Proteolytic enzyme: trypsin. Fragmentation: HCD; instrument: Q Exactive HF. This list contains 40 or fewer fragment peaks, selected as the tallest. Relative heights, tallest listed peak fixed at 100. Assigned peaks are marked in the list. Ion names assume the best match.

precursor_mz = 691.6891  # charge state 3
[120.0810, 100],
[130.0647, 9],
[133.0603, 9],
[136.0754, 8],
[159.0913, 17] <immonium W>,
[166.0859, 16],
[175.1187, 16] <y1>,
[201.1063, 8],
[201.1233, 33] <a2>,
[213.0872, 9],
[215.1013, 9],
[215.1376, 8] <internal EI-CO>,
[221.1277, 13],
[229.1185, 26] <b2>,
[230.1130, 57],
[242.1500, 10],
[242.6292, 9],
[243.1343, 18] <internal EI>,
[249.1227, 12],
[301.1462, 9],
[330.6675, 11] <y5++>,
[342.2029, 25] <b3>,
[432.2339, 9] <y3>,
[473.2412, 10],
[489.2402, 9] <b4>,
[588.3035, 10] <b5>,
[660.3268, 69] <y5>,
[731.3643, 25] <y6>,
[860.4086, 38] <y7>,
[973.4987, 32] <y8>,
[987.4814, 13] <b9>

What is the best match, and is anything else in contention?
1. DILM(+15.99)VVGNEIIEAPMAWR (near certain, 99%)

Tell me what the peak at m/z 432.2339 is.
The signal at m/z 432.2339 is annotated y3: the last 3 residues (AWR), charge 1+.

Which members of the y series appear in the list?
y1, y3, y5, y6, y7 and y8.

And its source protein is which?
Glycine amidinotransferase, mitochondrial (Gatm, Q9D964), residues 170 to 187.

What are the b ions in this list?
b2, b3, b4, b5 and b9.